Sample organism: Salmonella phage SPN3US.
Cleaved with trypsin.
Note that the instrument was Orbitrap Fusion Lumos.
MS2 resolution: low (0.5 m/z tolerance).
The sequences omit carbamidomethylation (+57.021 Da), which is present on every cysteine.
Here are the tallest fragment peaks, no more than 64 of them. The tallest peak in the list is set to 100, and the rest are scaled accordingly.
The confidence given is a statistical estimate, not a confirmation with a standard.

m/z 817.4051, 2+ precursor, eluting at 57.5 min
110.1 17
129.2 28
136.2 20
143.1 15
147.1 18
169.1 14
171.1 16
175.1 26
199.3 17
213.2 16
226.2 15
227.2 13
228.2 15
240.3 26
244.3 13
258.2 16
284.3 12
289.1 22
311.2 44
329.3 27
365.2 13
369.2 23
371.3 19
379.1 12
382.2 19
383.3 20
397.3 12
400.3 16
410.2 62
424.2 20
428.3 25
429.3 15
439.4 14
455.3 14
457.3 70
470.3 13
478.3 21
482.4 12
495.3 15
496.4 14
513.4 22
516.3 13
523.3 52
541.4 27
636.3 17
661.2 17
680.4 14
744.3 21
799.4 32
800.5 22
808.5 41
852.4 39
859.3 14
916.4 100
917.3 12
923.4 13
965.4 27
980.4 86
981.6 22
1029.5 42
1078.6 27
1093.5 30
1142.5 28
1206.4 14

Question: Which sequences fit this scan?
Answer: GLGTVLIGDM(ox)GM(ox)PAGGR (confidence 99%)

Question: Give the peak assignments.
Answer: 143.1 [a2], 171.1 [b2], 175.1 [y1], 228.2 [b3], 289.1 [y3], 311.2 [b4-H2O], 329.3 [b4], 400.3 [a5], 410.2 [b5-H2O], 428.3 [b5], 457.3 [y5], 513.4 [a6], 523.3 [b6-H2O], 541.4 [b6], 661.2 [y7], 923.4 [y9], 980.4 [y10], 981.6 [y10 isotope], 1093.5 [y11], 1206.4 [y12]